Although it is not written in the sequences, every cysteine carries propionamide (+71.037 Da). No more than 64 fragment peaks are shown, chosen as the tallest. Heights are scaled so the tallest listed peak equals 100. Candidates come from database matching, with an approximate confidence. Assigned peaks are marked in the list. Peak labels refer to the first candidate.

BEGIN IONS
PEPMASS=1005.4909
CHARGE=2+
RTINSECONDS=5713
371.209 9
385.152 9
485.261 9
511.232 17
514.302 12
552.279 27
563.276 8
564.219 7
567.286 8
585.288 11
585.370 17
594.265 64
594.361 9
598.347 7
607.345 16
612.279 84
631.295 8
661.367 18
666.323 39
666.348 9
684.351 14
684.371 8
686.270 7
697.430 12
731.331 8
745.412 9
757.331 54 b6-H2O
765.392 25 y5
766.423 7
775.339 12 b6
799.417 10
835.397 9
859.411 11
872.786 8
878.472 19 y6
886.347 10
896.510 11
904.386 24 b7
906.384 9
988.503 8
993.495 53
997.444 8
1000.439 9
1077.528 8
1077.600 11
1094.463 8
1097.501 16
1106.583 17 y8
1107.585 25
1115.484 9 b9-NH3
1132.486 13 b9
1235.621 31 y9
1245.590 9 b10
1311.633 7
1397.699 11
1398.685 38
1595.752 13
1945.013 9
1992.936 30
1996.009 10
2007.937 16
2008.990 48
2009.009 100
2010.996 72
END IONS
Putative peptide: TECDVREVELM[Oxidation]RCLR [90%]
Elemental formula: C80H140N26O28S3; Monoisotopic mass: 2008.9493 Da; Error: +8.9 ppm; Protein match: Coronin-7 (CORO7, P57737); Location: 788-802; Order taken from the database: T1-R6, V8-E9, M11-R15

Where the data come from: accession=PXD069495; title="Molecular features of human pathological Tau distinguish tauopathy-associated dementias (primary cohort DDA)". In terms of species, the sample is from Homo sapiens. Protein cleavage by trypsin. Note that the instrument was timsTOF Pro.